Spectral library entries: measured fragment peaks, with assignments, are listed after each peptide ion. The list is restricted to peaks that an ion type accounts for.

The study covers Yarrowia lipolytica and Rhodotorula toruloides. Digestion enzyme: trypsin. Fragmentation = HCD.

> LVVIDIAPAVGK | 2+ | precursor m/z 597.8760
770.442 : 100 = y8
213.160 : 93 = b2
185.165 : 90 = a2
982.594 : 83 = y10
883.525 : 77 = y9
471.294 : 44 = y5
312.229 : 43 = b3
542.331 : 29 = y6
655.415 : 25 = y7
328.187 : 11 = int VID
204.134 : 8 = y2
540.340 : 7 = b5
303.203 : 5 = y3
441.271 : 5 = int VIDI
491.801 : 4 = y10²⁺
425.314 : 4 = b4
229.118 : 4 = int ID
268.166 : 4 = int PAV
1081.665 : 3 = y11
397.319 : 3 = a4
169.097 : 3 = int AP
442.268 : 3 = y9²⁺
129.102 : 2 = y1-H2O
300.158 : 2 = int DIA
147.112 : 2 = y1
342.204 : 2 = int IDI
199.144 : 2 = int VV
171.149 : 2 = int VV-CO
Certainty: very strong, 99%

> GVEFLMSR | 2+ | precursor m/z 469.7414
129.101 : 100 = a2
782.386 : 78 = y6
653.343 : 66 = y5
506.275 : 42 = y4
393.191 : 41 = y3
157.096 : 36 = b2
262.150 : 23 = y2
286.139 : 14 = b3
175.118 : 9 = y1
372.191 : 8 = int EFL-H2O
249.123 : 7 = int EF-CO
120.080 : 6 = imm. F
277.118 : 5 = int EF
460.735 : 5 = prec-H2O²⁺
253.641 : 5 = y4²⁺
245.125 : 4 = y2-NH3
376.164 : 4 = y3-NH3
261.158 : 3 = int FL
433.210 : 3 = b4
259.107 : 2 = int EF-H2O
405.211 : 2 = a4
233.164 : 2 = int FL-CO
546.297 : 2 = b5
229.117 : 2 = int VE
129.112 : 2 = imm. R
390.203 : 2 = int EFL
201.122 : 1 = int VE-CO
518.295 : 1 = a5
258.144 : 1 = a3
244.139 : 1 = y2-H2O
Certainty: very strong, 99%

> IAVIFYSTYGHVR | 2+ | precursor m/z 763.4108
1129.539 : 100 = y9
982.473 : 68 = y8
284.197 : 50 = b3
819.410 : 41 = y7
1242.623 : 37 = y10
185.128 : 29 = b2
621.817 : 15 = y10²⁺
732.379 : 13 = y6
671.352 : 11 = y11²⁺
468.268 : 10 = y4
397.281 : 10 = b4
631.331 : 9 = y5
431.266 : 9 = int AVIF
369.286 : 9 = a4
565.275 : 8 = y9²⁺
1341.691 : 7 = y11
157.133 : 7 = a2
185.165 : 6 = int VI-CO
706.869 : 6 = y12²⁺
175.118 : 5 = y1
213.159 : 5 = int VI
544.350 : 4 = b5
411.246 : 4 = y3
261.160 : 3 = int IF
1111.523 : 3 = y9-H2O
1112.513 : 3 = y9-NH3
233.165 : 3 = int IF-CO
274.187 : 3 = y2
516.352 : 2 = a5
491.739 : 2 = y8²⁺
424.223 : 2 = int IFY
283.144 : 2 = int FY-CO
707.406 : 2 = b6
120.080 : 2 = imm. F
360.227 : 2 = int VIF
964.457 : 2 = y8-H2O
1252.634 : 2 = b11
754.404 : 2 = prec-H2O²⁺
1412.719 : 2 = y12
1351.693 : 1 = b12
136.075 : 1 = imm. Y
1224.621 : 1 = y10-H2O
311.138 : 1 = int FY
171.113 : 1 = int AV
679.417 : 1 = a6
Certainty: very strong, 99%

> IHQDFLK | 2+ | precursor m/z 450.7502
394.208 : 100 = y6²⁺
650.352 : 36 = y5
251.150 : 31 = b2
147.112 : 23 = y1
641.304 : 22 = b5
787.408 : 15 = y6
110.070 : 15 = imm. H
129.101 : 13 = y1-H2O
130.085 : 12 = y1-NH3
633.326 : 10 = y5-NH3
407.263 : 10 = y3
522.292 : 8 = y4
494.235 : 7 = b4
223.154 : 7 = a2
528.222 : 7 = int HQDF
754.386 : 7 = b6
381.151 : 7 = int HQD
613.307 : 6 = a5
260.195 : 5 = y2
379.209 : 4 = b3
120.080 : 4 = imm. F
391.161 : 4 = int QDF
266.126 : 3 = int HQ
244.093 : 3 = int QD
Certainty: very strong, 99%

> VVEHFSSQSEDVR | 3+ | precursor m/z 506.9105
605.292 : 100 = y5
274.188 : 90 = y2
171.149 : 45 = a2
518.260 : 27 = y4
710.332 : 23 = y12²⁺
389.216 : 22 = y3
1054.487 : 21 = y9
267.109 : 19 = int EH
660.798 : 18 = y11²⁺
651.793 : 17 = y11-H2O²⁺
768.371 : 17 = b7-H2O
701.820 : 17 = y12-NH3²⁺
596.277 : 17 = y10²⁺
716.320 : 17 = y6-NH3
907.418 : 15 = y8
199.144 : 15 = b2
699.350 : 15 = b6
175.119 : 14 = y1
786.382 : 13 = b7
249.098 : 12 = int EH-H2O
612.318 : 11 = b5
652.286 : 11 = y11-NH3²⁺
366.178 : 11 = int VEH
414.179 : 10 = int EHF
733.353 : 10 = y6
1037.461 : 10 = y9-NH3
820.385 : 9 = y7
110.071 : 9 = imm. H
465.249 : 9 = b4
890.393 : 9 = y8-NH3
701.327 : 8 = y12-H2O²⁺
914.441 : 8 = b8
358.174 : 7 = y6-H2O²⁺
587.764 : 7 = y10-NH3²⁺
681.338 : 7 = b6-H2O
120.080 : 6 = imm. F
513.247 : 5 = int VEHF
285.136 : 5 = int HF
384.689 : 5 = b7-H2O²⁺
896.430 : 5 = b8-H2O
500.910 : 5 = prec-H2O³⁺
Certainty: very strong, 99%